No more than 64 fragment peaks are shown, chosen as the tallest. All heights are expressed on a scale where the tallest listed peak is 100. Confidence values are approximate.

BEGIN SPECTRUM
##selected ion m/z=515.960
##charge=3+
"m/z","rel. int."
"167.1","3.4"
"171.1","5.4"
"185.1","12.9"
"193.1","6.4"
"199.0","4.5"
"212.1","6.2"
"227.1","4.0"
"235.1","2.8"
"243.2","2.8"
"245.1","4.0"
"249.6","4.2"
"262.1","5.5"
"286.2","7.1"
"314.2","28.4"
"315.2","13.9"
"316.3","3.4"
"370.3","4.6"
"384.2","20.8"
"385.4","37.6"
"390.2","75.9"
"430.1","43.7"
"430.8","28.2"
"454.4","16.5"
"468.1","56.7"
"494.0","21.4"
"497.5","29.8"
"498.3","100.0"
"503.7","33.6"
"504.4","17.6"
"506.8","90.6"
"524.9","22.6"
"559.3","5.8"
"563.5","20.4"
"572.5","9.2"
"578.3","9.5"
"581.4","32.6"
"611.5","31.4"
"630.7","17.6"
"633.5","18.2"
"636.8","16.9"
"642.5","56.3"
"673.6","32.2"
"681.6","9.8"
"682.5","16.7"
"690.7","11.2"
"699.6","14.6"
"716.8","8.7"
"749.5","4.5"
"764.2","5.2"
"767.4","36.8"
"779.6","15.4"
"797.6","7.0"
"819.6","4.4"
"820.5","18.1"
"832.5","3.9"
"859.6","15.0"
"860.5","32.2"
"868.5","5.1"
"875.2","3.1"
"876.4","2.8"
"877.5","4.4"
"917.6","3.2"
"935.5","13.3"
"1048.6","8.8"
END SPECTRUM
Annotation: 167.1 = y1-18 | 185.1 = y1 | 193.1 = y3^2 | 286.2 = y2 | 384.2 = b6^2 | 385.4 = y3 | 390.2 = y7^2 | 468.1 = b8^2 | 498.3 = y4 | 524.9 = b9^2 | 572.5 = b10-18^2 | 581.4 = b10^2 | 611.5 = y5 | 630.7 = b11^2 | 636.8 = y11^2 | 681.6 = b12^2 | 682.5 = y6 | 716.8 = y12^2 | 767.4 = b6 | 779.6 = y7 | 917.6 = b8-18 | 935.5 = b8 | 1048.6 = b9
Best hit: LC[Carbamidomethyl]R[Label:13C(6)15N(4)]PETPAIIVTR[Label:13C(6)15N(4)] 99%
Mods: carbamidomethylation on C2, a heavy SILAC label on R3 and a heavy SILAC label on R13
Chemical formula: C54[13C]12H116N12[15N]8O19S
Theoretical neutral mass: 1544.8612 Da
From protein: HPr kinase/phosphorylase (hprK, A6QF68)
Protein positions: 76-88
Protein's organism: Staphylococcus aureus
Neutral mass: 1544.858 Da
Order not fixed by the main ion series: R3-T6

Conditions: Derived from Staphylococcus aureus subsp. aureus str. Newman. Sample conditions: strain: Newman; material: cells; medium: chemically defined medium without methionine; treatment: methionine addition after methionine deprivation; dose: 10 mM methionine. The peptides result from digestion with trypsin. Fragment m/z values are accurate only to about 0.5.